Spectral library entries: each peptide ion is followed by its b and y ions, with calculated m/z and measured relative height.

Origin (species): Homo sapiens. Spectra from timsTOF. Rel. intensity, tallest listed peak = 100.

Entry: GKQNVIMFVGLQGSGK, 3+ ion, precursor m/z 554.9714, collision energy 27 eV
moz = 1136.613 abundance = 44 id = y11
moz = 1023.529 abundance = 40 id = y10
moz = 918.487 abundance = 36 id = b8
moz = 892.489 abundance = 100 id = y9
moz = 771.418 abundance = 73 id = b7
moz = 745.420 abundance = 77 id = y8
moz = 675.366 abundance = 65 id = y13++
moz = 646.352 abundance = 84 id = y7
moz = 640.378 abundance = 70 id = b6
moz = 589.330 abundance = 35 id = y6
moz = 527.294 abundance = 51 id = b5
moz = 476.246 abundance = 36 id = y5
moz = 459.747 abundance = 77 id = b8++
moz = 348.188 abundance = 32 id = y4
moz = 291.166 abundance = 71 id = y3

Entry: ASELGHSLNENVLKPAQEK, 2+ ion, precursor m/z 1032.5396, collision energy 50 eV
moz = 1492.775 abundance = 29 id = b14
moz = 909.442 abundance = 55 id = b9
moz = 813.483 abundance = 70 id = y7
moz = 795.400 abundance = 100 id = b8
moz = 700.399 abundance = 89 id = y6
moz = 682.315 abundance = 29 id = b7
moz = 572.304 abundance = 89 id = y5

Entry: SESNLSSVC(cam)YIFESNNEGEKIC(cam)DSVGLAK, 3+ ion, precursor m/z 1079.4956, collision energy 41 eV
moz = 1425.116 abundance = 15 id = b25++
moz = 1310.107 abundance = 16 id = y23++
moz = 1266.591 abundance = 100 id = y22++
moz = 1217.057 abundance = 44 id = y21++
moz = 1137.041 abundance = 95 id = y20++
moz = 964.404 abundance = 43 id = b9
moz = 962.498 abundance = 14 id = y9
moz = 925.433 abundance = 39 id = y17++
moz = 804.373 abundance = 29 id = b8
moz = 705.305 abundance = 14 id = b7
moz = 618.273 abundance = 39 id = b6
moz = 574.356 abundance = 9 id = y6
moz = 531.241 abundance = 16 id = b5
moz = 418.157 abundance = 38 id = b4
moz = 217.082 abundance = 48 id = b2

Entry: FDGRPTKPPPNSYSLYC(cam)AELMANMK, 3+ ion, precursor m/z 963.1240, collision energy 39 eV
moz = 1457.717 abundance = 13 id = b13
moz = 1230.532 abundance = 28 id = y10
moz = 1067.468 abundance = 31 id = y9
moz = 990.967 abundance = 37 id = b17++
moz = 829.420 abundance = 75 id = b15++
moz = 802.421 abundance = 18 id = b7
moz = 772.878 abundance = 45 id = b14++
moz = 647.831 abundance = 100 id = b12++
moz = 604.315 abundance = 48 id = b11++
moz = 594.274 abundance = 28 id = y5
moz = 463.233 abundance = 16 id = y4
moz = 392.196 abundance = 35 id = y3

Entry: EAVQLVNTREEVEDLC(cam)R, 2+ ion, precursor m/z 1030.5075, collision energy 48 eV
moz = 1205.558 abundance = 27 id = y9
moz = 920.414 abundance = 14 id = y7
moz = 855.457 abundance = 28 id = b8
moz = 791.372 abundance = 49 id = y6
moz = 563.261 abundance = 41 id = y4
moz = 541.298 abundance = 19 id = b5
moz = 448.234 abundance = 100 id = y3

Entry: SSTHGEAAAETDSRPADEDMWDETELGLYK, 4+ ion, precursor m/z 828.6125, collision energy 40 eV
moz = 1253.605 abundance = 11 id = y10
moz = 1250.545 abundance = 50 id = y21++
moz = 1157.471 abundance = 47 id = b12
moz = 1122.958 abundance = 44 id = b21++
moz = 1077.986 abundance = 46 id = y18++
moz = 1067.526 abundance = 49 id = y9
moz = 1042.444 abundance = 20 id = b11
moz = 1029.919 abundance = 100 id = b20++
moz = 964.399 abundance = 68 id = b19++
moz = 952.499 abundance = 59 id = y8
moz = 941.396 abundance = 74 id = b10
moz = 907.893 abundance = 37 id = y15++
moz = 906.885 abundance = 65 id = b18++
moz = 872.375 abundance = 36 id = y14++
moz = 842.364 abundance = 47 id = b17++
moz = 823.456 abundance = 93 id = y7
moz = 812.353 abundance = 35 id = b9
moz = 784.850 abundance = 23 id = b16++
moz = 741.316 abundance = 37 id = b8
moz = 722.408 abundance = 59 id = y6
moz = 670.279 abundance = 24 id = b7
moz = 627.306 abundance = 39 id = y10++
moz = 599.242 abundance = 44 id = b6
moz = 593.366 abundance = 35 id = y5
moz = 534.266 abundance = 63 id = y9++
moz = 521.725 abundance = 56 id = b11++
moz = 480.282 abundance = 80 id = y4
moz = 471.202 abundance = 57 id = b10++
moz = 413.178 abundance = 28 id = b4
moz = 310.176 abundance = 46 id = y2

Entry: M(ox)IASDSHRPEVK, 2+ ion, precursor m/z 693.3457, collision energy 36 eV
moz = 1239.579 abundance = 83 id = b11
moz = 1125.565 abundance = 100 id = y10
moz = 1054.528 abundance = 60 id = y9
moz = 967.496 abundance = 51 id = y8
moz = 914.415 abundance = 27 id = b8
moz = 852.469 abundance = 76 id = y7
moz = 765.437 abundance = 60 id = y6
moz = 758.314 abundance = 78 id = b7
moz = 628.378 abundance = 61 id = y5
moz = 534.223 abundance = 76 id = b5
moz = 472.277 abundance = 83 id = y4
moz = 332.164 abundance = 54 id = b3
moz = 261.127 abundance = 75 id = b2

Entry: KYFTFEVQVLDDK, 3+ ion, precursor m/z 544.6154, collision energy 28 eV
moz = 915.461 abundance = 36 id = b7
moz = 816.393 abundance = 100 id = b6
moz = 717.378 abundance = 17 id = y6
moz = 687.350 abundance = 46 id = b5
moz = 589.319 abundance = 47 id = y5
moz = 540.282 abundance = 42 id = b4
moz = 522.263 abundance = 35 id = b8++
moz = 490.251 abundance = 38 id = y4
moz = 458.234 abundance = 95 id = b7++
moz = 377.167 abundance = 78 id = y3

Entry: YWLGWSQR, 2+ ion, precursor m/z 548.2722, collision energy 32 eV
moz = 932.474 abundance = 5 id = y7
moz = 746.394 abundance = 100 id = y6
moz = 633.310 abundance = 36 id = y5
moz = 576.289 abundance = 20 id = y4
moz = 463.234 abundance = 44 id = b3
moz = 390.210 abundance = 27 id = y3
moz = 350.150 abundance = 62 id = b2

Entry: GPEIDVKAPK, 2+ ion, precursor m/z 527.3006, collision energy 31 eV
moz = 899.520 abundance = 16 id = y8
moz = 810.436 abundance = 15 id = b8
moz = 770.477 abundance = 28 id = y7
moz = 739.398 abundance = 9 id = b7
moz = 657.393 abundance = 30 id = y6
moz = 397.208 abundance = 100 id = b4
moz = 284.124 abundance = 73 id = b3
moz = 244.166 abundance = 3 id = y2